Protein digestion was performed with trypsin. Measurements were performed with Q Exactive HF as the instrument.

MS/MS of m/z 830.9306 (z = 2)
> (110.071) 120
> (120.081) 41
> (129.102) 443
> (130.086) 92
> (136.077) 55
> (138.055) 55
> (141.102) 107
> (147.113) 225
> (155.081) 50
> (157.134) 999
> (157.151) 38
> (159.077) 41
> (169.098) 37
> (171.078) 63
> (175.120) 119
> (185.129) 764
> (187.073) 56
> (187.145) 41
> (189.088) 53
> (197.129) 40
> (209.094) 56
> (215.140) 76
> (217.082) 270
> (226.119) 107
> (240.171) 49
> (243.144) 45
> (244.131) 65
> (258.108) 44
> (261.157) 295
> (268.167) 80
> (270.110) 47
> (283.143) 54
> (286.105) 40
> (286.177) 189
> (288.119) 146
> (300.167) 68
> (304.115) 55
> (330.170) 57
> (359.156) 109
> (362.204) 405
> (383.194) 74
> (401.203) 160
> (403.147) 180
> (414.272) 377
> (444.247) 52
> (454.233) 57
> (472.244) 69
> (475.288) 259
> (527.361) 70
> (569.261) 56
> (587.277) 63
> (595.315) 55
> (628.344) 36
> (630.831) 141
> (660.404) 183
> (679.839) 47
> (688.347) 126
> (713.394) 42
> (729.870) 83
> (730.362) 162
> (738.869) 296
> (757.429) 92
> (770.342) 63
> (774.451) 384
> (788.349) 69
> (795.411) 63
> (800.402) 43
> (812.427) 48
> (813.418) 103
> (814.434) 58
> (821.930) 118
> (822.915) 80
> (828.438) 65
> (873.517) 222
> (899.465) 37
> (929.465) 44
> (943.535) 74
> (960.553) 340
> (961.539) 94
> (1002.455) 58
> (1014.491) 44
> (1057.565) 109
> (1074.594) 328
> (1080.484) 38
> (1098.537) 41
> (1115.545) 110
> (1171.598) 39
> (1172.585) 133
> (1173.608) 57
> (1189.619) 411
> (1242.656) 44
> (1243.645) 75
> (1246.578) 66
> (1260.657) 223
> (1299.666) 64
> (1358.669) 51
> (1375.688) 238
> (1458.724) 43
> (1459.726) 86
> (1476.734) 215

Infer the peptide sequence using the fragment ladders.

Neutral mass 1659.847 Da (precursor m/z 830.9306, 2+).

y series, read from the C-terminus, starting from water plus a proton (19.018):
y1 147.113: +128.095 = K
y2 261.157: +114.044 = N
y3 362.204: +101.047 = T
y4 475.288: +113.084 = L/I
y5 660.404: +185.116 = K(+57.02)
y6 774.451: +114.047 = N
y7 873.517: +99.066 = V
y8 960.553: +87.036 = S
y9 1074.594: +114.041 = N
y10 1189.619: +115.025 = D
y11 1260.657: +71.038 = A
y12 1375.688: +115.031 = D
y13 1476.734: +101.046 = T
Interval from the last y ion to the full peptide (MH+): 184.12 = a gap consistent with A + L/I

b ions: N-terminus first, starting mass one proton (1.007):
b2 185.129: +184.122 = a gap consistent with A + L/I
b3 286.177: +101.048 = T
b4 401.203: +115.026 = D
b5 472.244: +71.041 = A
b 788.349: +316.105 = an unassigned stretch
b 1299.666: +511.317 = an unassigned stretch
Between the last b ion and the whole peptide (MH+ - H2O): 343.18 = an unassigned stretch

Combined: <184.122>TDADNSVNK[Carbamidomethyl]LTNK. These steps give only the mass of each gap. L = Leu or Ile.

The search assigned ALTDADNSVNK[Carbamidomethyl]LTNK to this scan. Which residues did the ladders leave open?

Gap 184.122 -> AL (184.121)
Its calculated mass is 1659.843 Da, and the precursor gives 1659.847.

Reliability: 90%
Fragment ions: 129.102: y1-H2O; 130.086: y1-NH3; 147.113: y1; 157.134: a2; 159.077: internal DA-CO; 185.129: b2; 187.073: internal DA; 187.145: internal LT-CO; 189.088: internal TD-CO; 197.129: internal LT-H2O; 215.140: internal LT; 217.082: internal TD; 243.144: y2-H2O; 244.131: y2-NH3; 261.157: y2; 268.167: b3-H2O; 270.110: internal TDA-H2O; 286.177: b3; 288.119: internal TDA; 300.167: internal NK[Carbamidomethyl]; 330.170: internal LTD; 362.204: y3; 383.194: b4-H2O; 401.203: b4; 403.147: internal TDAD; 444.247: a5; 454.233: b5-H2O; 472.244: b5; 475.288: y4; 569.261: b6-H2O; 595.315: y10(2+); 630.831: y11(2+); 660.404: y5; 679.839: y12-NH3(2+); 688.347: y12(2+); 729.870: y13-H2O(2+); 730.362: y13-NH3(2+); 738.869: y13(2+); 757.429: y6-NH3; 770.342: b8-H2O; 774.451: y6; 788.349: b8; 795.411: y14(2+); 821.930: prec-H2O(2+); 873.517: y7; 960.553: y8; 1057.565: y9-NH3; 1074.594: y9; 1171.598: y10-H2O; 1172.585: y10-NH3; 1189.619: y10; 1242.656: y11-H2O; 1243.645: y11-NH3; 1260.657: y11; 1299.666: b12; 1358.669: y12-NH3; 1375.688: y12; 1458.724: y13-H2O; 1476.734: y13